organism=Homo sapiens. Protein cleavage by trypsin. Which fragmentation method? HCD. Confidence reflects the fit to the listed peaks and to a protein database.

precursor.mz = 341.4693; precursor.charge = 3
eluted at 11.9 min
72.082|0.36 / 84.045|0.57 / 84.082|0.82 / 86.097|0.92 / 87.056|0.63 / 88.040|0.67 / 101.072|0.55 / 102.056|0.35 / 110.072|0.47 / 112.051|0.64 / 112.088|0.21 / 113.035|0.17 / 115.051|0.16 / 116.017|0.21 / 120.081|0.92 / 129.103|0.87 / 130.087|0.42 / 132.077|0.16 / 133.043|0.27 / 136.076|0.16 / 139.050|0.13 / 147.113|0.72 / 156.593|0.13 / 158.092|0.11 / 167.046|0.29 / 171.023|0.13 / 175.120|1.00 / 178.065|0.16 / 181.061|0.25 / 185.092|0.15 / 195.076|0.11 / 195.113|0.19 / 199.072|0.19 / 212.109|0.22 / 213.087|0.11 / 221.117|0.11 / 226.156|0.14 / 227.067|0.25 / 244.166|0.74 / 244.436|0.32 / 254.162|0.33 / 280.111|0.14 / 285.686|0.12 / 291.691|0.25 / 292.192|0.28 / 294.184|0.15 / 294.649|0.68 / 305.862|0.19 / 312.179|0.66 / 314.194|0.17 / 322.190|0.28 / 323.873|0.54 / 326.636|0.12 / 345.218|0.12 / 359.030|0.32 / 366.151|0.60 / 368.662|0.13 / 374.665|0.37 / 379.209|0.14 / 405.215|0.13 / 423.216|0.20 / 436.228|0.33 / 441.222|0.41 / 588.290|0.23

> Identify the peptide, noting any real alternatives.
NC(cam)C(cam)FEHR (confidence 0.99)

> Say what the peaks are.
y1 (175.12); y2 (312.18); y2^2 (156.59); y3 (441.22); y3^2 (221.12); y4 (588.29); y4^2 (294.65); y5^2 (374.67); y1-NH3 (158.09); y3-H2O (423.22); y3-H2O^2 (212.11); y5-NH3^2 (366.15); a1 (87.06); imm. E-H2O (84.05); imm. E (102.06); imm. H (110.07); imm. R-NH3 (112.09); imm. F (120.08); imm. C(cam) (133.04)